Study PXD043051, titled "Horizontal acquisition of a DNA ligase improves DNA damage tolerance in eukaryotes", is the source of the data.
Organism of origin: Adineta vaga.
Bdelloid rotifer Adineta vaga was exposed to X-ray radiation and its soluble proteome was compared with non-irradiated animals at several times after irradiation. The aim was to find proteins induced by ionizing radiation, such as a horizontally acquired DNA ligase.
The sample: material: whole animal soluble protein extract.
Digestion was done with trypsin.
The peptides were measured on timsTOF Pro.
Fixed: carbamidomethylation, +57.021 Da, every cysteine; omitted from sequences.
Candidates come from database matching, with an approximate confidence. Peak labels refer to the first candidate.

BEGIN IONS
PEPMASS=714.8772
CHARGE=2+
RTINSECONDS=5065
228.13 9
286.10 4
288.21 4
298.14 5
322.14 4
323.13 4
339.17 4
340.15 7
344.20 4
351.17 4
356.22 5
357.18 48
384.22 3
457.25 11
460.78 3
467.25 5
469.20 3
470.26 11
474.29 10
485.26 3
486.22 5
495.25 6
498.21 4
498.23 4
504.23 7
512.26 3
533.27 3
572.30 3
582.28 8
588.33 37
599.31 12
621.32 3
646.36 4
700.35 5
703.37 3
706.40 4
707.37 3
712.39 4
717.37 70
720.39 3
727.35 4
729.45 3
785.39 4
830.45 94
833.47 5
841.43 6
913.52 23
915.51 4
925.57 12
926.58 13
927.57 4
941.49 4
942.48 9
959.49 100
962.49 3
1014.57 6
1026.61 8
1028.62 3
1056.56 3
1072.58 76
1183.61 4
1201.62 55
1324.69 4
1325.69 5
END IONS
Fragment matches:
- 288.21: y2 +VR(me)
- 474.29: y3 +W
- 588.33: y4 +N
- 717.37: y5 +E
- 830.45: y6 +I
- 959.49: y7 +E
- 1072.58: y8 +L
- 1201.62: y9 +E
- 228.13: b2 +NL
- 357.18: b3 +E
- 470.26: b4 +L
- 599.31: b5 +E
- 712.39: b6 +I
- 841.43: b7 +E
- 457.25: y3-NH3
- 700.35: y5-NH3
- 941.49: y7-H2O
- 942.48: y7-NH3
- 1183.61: y9-H2O
- 339.17: b3-H2O
- 340.15: b3-NH3
- 582.28: b5-NH3
- 356.22: internal-LEL
- 485.26: internal-LELE
- 486.22: internal-EIEN
Matches:
- NLELEIENWVR(me)	90%
Modified residues: methylation on R11 | Theoretical neutral mass: 1427.7409 Da | Intensity explained: 75% | Neutral mass: 1427.740 Da